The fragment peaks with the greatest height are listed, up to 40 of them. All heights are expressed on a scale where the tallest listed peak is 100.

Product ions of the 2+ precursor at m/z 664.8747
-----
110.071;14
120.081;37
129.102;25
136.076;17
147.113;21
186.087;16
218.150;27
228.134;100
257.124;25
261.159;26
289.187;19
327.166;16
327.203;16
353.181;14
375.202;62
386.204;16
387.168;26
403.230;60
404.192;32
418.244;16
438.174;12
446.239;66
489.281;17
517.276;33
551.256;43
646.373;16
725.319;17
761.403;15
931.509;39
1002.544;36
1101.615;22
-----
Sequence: INVAGLDVTAVEK
Match confidence: confident
Modifications: none; Chemical formula: C58H101N15O20; Theoretical neutral mass: 1327.7347 Da; Error: +0.1 ppm; Matched intensity: 32%; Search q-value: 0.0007
Assignments:
129.10: y1-H2O
147.11: y1
228.13: b2
327.20: b3
646.37: y6
761.40: y7
931.51: y9
1002.54: y10
1101.62: y11

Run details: Conditions of this sample: material: biological traces on historical clothing; extract: SDS-PAGE single band, trypsin digest. Proteins were proteolysed with trypsin. Spectra were acquired on Orbitrap Astral.